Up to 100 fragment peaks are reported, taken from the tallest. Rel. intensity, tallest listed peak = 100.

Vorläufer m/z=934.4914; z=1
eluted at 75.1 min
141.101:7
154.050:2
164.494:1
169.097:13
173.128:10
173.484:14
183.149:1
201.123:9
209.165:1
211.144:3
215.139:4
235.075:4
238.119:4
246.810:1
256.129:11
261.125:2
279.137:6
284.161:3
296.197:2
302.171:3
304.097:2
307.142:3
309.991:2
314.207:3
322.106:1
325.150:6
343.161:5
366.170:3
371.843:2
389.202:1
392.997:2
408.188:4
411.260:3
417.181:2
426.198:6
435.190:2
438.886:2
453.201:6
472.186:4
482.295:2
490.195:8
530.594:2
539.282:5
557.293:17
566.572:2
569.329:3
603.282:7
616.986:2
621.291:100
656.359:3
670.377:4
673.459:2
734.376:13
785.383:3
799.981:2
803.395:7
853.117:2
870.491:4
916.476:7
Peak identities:
  141.101 internal-PA-CO
  169.097 internal-PA
  173.128 a2
  183.149 internal-LP-CO
  201.123 b2
  211.144 internal-LP
  215.139 y2-CH4SO
  235.075 internal-SM[Oxidation]
  238.119 internal-PAS-H2O
  256.129 internal-PAS
  261.125 y2-H2O
  279.137 y2
  302.171 y3-CH4SO
  304.097 internal-SSM[Oxidation]-H2O
  314.207 b3
  322.106 internal-SSM[Oxidation]
  343.161 internal-PASS
  366.170 y3
  389.202 y4-CH4SO
  411.260 b4
  435.190 y4-H2O
  453.201 y4
  482.295 b5
  490.195 internal-PASSM[Oxidation]
  557.293 y6-CH4SO
  569.329 b6
  603.282 y6-H2O
  621.291 y6
  656.359 b7
  670.377 y7-CH4SO
  734.376 y7
  785.383 b8-H2O
  803.395 b8
  870.491 prec-CH4SO
  916.476 prec-H2O
Interpretation: SLLPASSM[Oxidation]L
Reliability: confident
Chemical formula: C40H71N9O14S; Calculated mass: 933.4841 Da; Mass error: +0.0 ppm; Backbone bonds with an ion: 7 of 8; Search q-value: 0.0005; Measured neutral mass: 933.484 Da

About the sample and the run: Sample: Homo sapiens. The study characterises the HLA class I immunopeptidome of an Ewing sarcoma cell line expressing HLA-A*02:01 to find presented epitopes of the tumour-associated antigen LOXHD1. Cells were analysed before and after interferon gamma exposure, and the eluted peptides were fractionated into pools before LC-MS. No protease was added before measurement. The instrument was Orbitrap Fusion.